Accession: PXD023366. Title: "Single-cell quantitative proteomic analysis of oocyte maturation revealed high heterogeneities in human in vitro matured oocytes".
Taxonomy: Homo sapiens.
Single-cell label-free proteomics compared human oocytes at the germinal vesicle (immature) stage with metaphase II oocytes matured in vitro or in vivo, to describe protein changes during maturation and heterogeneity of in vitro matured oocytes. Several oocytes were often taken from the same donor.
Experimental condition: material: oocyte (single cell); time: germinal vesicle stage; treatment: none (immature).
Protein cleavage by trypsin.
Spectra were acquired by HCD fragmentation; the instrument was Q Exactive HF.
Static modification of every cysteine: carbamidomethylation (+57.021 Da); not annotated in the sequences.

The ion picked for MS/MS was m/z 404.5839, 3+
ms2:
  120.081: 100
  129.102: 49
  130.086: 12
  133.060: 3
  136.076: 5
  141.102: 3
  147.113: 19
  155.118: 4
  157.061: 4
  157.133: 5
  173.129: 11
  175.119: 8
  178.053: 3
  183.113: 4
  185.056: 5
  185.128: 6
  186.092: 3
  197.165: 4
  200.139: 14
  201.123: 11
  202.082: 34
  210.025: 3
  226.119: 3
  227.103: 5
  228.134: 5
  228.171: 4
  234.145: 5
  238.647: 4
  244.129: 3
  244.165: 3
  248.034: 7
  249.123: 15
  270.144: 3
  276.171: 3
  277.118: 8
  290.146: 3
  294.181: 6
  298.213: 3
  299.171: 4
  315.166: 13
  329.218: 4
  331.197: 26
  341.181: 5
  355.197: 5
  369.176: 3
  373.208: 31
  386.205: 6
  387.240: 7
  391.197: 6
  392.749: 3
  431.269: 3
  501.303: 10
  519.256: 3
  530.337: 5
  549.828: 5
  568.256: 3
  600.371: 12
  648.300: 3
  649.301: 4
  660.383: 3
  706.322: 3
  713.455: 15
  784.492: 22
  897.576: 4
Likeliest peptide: LSNLALVKPEK
Probability: 0.99
Theoretical neutral mass: 1210.7285 Da; Matched intensity: 40%; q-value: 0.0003; Protein match: Programmed cell death protein 5 (PDCD5, O14737); Location: 56-66; Organism: Homo sapiens; Observed mass: 1210.730 Da; Residues whose order the peaks leave open: P9-E10
Explained peaks: {"y1-H2O": 129.102, "y1-NH3": 130.086, "y1": 147.113, "a2": 173.129, "b2-H2O": 183.113, "b2": 201.123, "LAL internal": 298.213, "NLA internal": 299.171, "b3": 315.166, "y3-H2O": 355.197, "y3": 373.208, "SNLA internal": 386.205, "y7²⁺": 392.749, "y4": 501.303, "y10²⁺": 549.828, "y5": 600.371, "y6": 713.455, "y7": 784.492, "y8": 897.576}